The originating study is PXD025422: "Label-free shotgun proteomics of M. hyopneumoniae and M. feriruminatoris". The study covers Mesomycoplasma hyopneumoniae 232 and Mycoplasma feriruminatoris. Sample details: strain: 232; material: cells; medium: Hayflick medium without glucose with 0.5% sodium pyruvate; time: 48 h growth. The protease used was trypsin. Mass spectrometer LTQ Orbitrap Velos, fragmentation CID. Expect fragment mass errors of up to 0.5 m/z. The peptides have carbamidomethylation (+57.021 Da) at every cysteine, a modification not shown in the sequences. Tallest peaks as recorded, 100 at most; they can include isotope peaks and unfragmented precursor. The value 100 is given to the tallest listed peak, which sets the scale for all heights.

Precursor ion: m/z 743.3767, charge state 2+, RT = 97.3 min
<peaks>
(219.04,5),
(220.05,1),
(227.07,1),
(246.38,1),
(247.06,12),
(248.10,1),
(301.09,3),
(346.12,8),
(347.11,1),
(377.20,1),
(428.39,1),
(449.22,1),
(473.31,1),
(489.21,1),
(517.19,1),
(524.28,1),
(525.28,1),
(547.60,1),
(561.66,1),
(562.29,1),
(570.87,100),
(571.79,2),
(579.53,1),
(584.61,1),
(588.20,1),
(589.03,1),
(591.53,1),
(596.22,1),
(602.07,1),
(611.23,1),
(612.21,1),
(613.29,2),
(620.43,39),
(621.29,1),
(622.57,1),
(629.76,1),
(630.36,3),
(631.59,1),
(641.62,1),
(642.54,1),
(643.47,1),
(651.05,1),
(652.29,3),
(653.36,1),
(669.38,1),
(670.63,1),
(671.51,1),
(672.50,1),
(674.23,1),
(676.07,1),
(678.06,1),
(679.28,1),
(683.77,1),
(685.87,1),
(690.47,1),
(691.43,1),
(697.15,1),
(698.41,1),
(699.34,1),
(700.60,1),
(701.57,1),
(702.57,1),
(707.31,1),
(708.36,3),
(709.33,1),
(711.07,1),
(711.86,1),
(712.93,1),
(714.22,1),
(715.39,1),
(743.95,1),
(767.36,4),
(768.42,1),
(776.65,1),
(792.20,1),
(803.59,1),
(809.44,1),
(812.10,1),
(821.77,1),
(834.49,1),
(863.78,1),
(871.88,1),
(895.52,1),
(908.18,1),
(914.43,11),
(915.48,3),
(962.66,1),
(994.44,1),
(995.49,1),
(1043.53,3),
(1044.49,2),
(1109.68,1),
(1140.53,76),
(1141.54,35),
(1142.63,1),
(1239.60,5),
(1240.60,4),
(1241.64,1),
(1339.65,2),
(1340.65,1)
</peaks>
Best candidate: VFVPEFDQFMVK
Confidence: 99%
Mods: none
Formula: C72H104N14O18S
Monoisotopic mass: 1484.7374 Da
Matched intensity: 82%
Bonds covered: 7 of 11
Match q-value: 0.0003
Protein: Glycerol kinase (glpK, Q600T4)
Organism: Mesomycoplasma hyopneumoniae
Stretches of unproven order: V1-F2, Q8-M10, V11-K12
Explained peaks: 652.29 = y_5+, 767.36 = y_6+, 914.43 = y_7+, 1043.53 = y_8+, 1140.53 = y_9+, 570.87 = y_9++, 1239.60 = y_10+, 620.43 = y_10++, 247.06 = b_2+, 346.12 = b_3+, 1240.60 = b_10+, 219.04 = a_2+, 653.36 = y_5+ isotope, 768.42 = y_6+ isotope, 915.48 = y_7+ isotope, 1044.49 = y_8+ isotope, 1141.54 = y_9+ isotope, 1241.64 = b_10+ isotope